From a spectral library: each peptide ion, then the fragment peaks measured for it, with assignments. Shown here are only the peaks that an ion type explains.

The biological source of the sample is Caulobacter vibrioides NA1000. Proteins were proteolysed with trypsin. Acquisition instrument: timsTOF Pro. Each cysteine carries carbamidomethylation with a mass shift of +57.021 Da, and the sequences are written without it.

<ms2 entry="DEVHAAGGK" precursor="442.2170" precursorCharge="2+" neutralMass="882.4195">
<productMz>217.082 270.646 332.196 375.701 403.224 453.209 463.189 481.209 534.236 540.289 639.358 662.299 680.289 737.321</productMz>
<h>0.13 0.15 0.17 0.13 0.08 0.22 0.11 0.12 0.13 1.00 0.33 0.09 0.24 0.08</h>
<label>"a2" "y6^2" "y4" "y8-18^2" "y5" "a4" "b4-18" "b4" "b5-18" "y6" "y7" "b7-18" "b7" "b8"</label>
</ms2>
Conf.: 0.99

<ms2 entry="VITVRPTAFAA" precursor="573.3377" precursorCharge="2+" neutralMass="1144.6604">
<productMz>484.789 569.373 577.300 838.517 933.515 957.587 985.580 1056.613</productMz>
<h>0.05 0.17 0.13 0.48 1.00 0.11 0.43 0.08</h>
<label>"b9-17^2" "b5" "y6" "b8" "y9" "a9" "b9" "b10"</label>
</ms2>
Conf.: 0.98